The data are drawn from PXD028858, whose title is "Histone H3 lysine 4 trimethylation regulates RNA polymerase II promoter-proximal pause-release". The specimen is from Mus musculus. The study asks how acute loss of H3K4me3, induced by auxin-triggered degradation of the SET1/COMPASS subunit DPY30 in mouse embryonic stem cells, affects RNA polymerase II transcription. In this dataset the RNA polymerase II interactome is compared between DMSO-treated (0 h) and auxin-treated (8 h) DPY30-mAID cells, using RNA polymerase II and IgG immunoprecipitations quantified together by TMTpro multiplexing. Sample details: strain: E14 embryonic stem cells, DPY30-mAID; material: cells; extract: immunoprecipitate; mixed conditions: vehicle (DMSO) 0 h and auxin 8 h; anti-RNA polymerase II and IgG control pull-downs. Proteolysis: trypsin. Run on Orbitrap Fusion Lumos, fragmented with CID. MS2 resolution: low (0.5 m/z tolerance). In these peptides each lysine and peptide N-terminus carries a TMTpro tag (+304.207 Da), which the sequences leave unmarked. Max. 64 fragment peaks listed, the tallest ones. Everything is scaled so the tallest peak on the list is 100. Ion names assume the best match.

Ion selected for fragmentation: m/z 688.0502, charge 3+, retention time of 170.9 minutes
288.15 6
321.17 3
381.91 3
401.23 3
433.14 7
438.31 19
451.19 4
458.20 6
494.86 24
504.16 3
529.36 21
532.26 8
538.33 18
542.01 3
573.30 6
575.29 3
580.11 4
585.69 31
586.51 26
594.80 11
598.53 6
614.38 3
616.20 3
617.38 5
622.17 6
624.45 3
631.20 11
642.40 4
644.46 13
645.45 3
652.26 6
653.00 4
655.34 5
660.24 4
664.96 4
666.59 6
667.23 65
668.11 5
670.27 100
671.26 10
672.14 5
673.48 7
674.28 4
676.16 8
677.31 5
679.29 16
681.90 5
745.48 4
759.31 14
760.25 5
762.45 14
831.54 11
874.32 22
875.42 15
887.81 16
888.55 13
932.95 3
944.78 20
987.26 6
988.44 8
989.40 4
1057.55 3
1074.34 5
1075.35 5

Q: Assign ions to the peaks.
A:
288.15,y2 +IR
401.23,y3 +I
458.20,y4 +G
573.30,y5 +D
759.31,y7 +GE
874.32,y8 +D
762.45,b5
988.44,b7 +LL
652.26,b10++ +SID
831.54,b14++
887.81,b15++ +I
944.78,b16++ +I
529.36,b8-H2O++ or y10-NH3++
594.80,b9++ or y11++
760.25,y7 iso1
989.40,b7 iso1

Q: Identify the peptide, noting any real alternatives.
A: EATGVLLSIDGEDGIIR
How sure: high, 99%
Lower-ranked matches: none in contention

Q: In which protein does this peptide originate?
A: Transcription elongation factor SPT5 (Supt5h, O55201), residues 1044 to 1060.